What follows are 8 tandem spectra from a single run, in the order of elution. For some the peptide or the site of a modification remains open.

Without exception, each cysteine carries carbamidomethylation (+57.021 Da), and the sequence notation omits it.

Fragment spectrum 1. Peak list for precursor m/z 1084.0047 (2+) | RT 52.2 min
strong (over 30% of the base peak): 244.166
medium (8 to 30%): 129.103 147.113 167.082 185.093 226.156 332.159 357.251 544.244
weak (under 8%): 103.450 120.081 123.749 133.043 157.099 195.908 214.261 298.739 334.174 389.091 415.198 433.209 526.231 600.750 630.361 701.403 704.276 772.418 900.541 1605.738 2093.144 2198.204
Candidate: (+42.01)-AAFTECCQAADKAACLLPK (high, 90%)
Intensity explained: 83% | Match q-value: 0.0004 | Stretches of unproven order: A1-A2, C6-D11, K12-A13, C15-L16
Peak identities:
* 120.081 = F immonium
* 129.103 = y1-H2O
* 133.043 = C(cam) immonium
* 147.113 = y1
* 157.099 = a2
* 167.082 = b2-H2O
* 185.093 = b2
* 226.156 = y2-H2O
* 244.166 = y2
* 332.159 = b3
* 357.251 = y3
* 415.198 = b4-H2O
* 433.209 = b4
* 544.244 = b5-H2O
* 630.361 = y5
* 701.403 = y6
* 704.276 = b6-H2O
* 900.541 = y8
* 1605.738 = y14

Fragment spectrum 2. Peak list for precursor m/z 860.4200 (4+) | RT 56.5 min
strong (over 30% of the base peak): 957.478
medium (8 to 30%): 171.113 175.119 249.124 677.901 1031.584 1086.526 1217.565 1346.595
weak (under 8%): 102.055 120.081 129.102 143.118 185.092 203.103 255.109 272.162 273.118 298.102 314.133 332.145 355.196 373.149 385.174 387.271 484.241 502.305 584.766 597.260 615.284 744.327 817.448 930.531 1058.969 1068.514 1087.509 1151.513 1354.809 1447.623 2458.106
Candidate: GTNLFCYRQPEDADTGEEPLLTIAVNKETR picked at isotope +1 (low, 55%); GTNLFCYRQ(+0.98)PEDADTGEEPLLTIAVNKETR (very low, 5%)
Peak identities for the leading candidate:
* 102.055 = E immonium
* 120.081 = F immonium
* 175.119 = y1
* 255.109 = b3-H2O
* 273.118 = b3
* 677.901 = y12++
* 817.448 = y7
* 930.531 = y8
* 1031.584 = y9
* 1354.809 = y12

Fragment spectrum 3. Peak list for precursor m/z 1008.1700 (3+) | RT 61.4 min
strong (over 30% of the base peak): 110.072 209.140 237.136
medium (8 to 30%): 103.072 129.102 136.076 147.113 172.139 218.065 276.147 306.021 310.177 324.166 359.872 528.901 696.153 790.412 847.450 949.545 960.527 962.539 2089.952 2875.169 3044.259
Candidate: HVSPAGAAVGIPLSEDEAKVCMVYDLYK picked at isotope +3 (high, 90%)
Intensity explained: 65% | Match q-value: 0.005 | Stretches of unproven order: H1-V2, P4-G10, P12-L26
Peak identities:
* 110.072 = H immonium
* 129.102 = y1-H2O
* 136.076 = Y immonium
* 147.113 = y1
* 209.140 = a2
* 237.136 = b2
* 310.177 = y2
* 324.166 = b3
* 847.450 = b10
* 960.527 = b11

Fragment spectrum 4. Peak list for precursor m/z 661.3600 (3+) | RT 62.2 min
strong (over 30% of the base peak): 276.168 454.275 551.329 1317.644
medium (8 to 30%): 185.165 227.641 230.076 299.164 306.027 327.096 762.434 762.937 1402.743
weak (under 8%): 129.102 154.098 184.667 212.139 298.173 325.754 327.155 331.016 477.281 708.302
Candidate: none found

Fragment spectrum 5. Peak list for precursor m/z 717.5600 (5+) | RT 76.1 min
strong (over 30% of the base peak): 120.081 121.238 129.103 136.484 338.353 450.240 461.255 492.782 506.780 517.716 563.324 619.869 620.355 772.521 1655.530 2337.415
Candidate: TPAHLLHEIILVDDDSDFDDLKGELDEYVQK picked at isotope +1 (low, 60%)
Peak identities:
* 120.081 = F immonium
* 129.103 = y1-H2O
* 450.240 = b8++
* 506.780 = b9++
* 563.324 = b10++
* 619.869 = b11++

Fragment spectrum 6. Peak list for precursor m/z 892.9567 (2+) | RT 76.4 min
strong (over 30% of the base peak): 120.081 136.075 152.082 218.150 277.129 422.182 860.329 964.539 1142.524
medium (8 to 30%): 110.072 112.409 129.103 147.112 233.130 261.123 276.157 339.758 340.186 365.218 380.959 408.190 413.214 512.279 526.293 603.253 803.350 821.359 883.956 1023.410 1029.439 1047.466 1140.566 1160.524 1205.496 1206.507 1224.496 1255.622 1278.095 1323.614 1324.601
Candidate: no peptide assigned

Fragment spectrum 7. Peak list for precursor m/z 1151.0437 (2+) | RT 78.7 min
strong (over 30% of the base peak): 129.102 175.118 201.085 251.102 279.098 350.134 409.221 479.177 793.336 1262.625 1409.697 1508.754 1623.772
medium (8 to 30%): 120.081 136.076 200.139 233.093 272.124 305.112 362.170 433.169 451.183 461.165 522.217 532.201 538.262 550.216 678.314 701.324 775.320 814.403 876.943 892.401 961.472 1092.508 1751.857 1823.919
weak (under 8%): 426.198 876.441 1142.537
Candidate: N(+0.98)YAEAKDVFLGMFLYEYAR (very high, 98%)
Intensity explained: 87% | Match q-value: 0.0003 | Stretches of unproven order: N1-Y2, L10-G11, Y17-A18
Peak identities:
* 120.081 = F immonium
* 136.076 = Y immonium
* 175.118 = y1
* 200.139 = AK internal
* 201.085 = AE internal
* 251.102 = a2
* 272.124 = AEA internal
* 279.098 = b2
* 350.134 = b3
* 362.170 = DVF internal
* 409.221 = y3
* 451.183 = a4
* 461.165 = b4-H2O
* 479.177 = b4
* 522.217 = a5
* 532.201 = b5-H2O
* 538.262 = y4
* 550.216 = b5
* 678.314 = b6
* 701.324 = y5
* 775.320 = b7-H2O
* 793.336 = b7
* 814.403 = y6
* 876.441 = y14++
* 892.401 = b8
* 961.472 = y7
* 1092.508 = y8
* 1142.537 = p-NH3++
* 1262.625 = y10
* 1409.697 = y11
* 1508.754 = y12
* 1623.772 = y13
* 1751.857 = y14

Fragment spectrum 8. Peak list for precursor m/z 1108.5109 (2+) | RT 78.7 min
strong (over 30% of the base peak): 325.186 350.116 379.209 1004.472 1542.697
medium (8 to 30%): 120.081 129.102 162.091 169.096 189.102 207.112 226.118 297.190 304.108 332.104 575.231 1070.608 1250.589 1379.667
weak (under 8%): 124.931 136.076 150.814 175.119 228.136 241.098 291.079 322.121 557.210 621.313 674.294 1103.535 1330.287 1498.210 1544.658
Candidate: (+42.01)-FCPAGVYEFVPVEQGDGFR (low, 40%)
Peak identities:
* 120.081 = F immonium
* 136.076 = Y immonium
* 162.091 = a1
* 169.096 = PA internal
* 175.119 = y1
* 226.118 = PAG internal
* 228.136 = AGV internal
* 322.121 = a2
* 325.186 = PAGV internal
* 332.104 = b2-H2O
* 350.116 = b2
* 379.209 = y3
* 557.210 = b5-H2O
* 575.231 = b5
* 674.294 = b6
* 1004.472 = y9
* 1103.535 = y10
* 1379.667 = y12
* 1542.697 = y13

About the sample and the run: Organism(s): Homo sapiens. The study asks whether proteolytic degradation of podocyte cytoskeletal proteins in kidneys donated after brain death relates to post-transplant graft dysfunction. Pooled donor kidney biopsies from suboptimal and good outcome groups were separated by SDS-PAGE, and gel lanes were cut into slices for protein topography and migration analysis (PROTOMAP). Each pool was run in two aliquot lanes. The sample: run type: fraction series; material: kidney cortex biopsy, pooled; fraction: gel slice 11. The peptides come from proteins digested with trypsin. The experiment used Q Exactive HF as its mass spectrometer.